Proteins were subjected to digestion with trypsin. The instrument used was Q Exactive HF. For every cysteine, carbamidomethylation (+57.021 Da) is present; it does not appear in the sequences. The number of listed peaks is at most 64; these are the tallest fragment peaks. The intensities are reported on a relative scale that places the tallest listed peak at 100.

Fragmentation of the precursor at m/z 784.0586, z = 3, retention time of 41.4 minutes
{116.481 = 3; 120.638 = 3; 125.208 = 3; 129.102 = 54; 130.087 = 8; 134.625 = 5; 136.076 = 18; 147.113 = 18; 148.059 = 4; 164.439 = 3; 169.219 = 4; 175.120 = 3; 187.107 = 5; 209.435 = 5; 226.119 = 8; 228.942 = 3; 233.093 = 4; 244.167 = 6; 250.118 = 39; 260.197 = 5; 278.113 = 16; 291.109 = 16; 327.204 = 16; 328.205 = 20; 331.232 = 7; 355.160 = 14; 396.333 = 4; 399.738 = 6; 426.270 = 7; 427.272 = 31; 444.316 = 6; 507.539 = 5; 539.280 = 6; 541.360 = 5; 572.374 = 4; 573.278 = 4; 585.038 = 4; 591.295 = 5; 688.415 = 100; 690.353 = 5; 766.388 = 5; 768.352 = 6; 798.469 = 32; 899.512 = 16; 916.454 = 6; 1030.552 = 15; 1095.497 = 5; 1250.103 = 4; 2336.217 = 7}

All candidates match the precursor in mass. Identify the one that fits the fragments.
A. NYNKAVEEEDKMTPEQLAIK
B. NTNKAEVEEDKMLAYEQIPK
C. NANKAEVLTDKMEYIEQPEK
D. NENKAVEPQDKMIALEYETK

A, namely NYNKAVEEEDKMTPEQLAIK. Number of matched b and y ions: 13 for A, 2 for B, 2 for C and 1 for D.

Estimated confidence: secure
Identified fragments: 147.113 (y1), 260.197 (y2), 331.232 (y3), 444.316 (y4), 572.374 (y5), 798.469 (y7), 399.738 (y7^2), 899.512 (y8), 1030.552 (y9), 766.388 (y13^2), 278.113 (b2), 591.295 (b5), 690.353 (b6), 129.102 (y1-18), 130.087 (y1-17), 573.278 (b5-18), 250.118 (a2), 355.160 (PEQ internal), 426.270 (QLAI internal), 539.280 (PEQLA internal), 136.076 (imm(Y))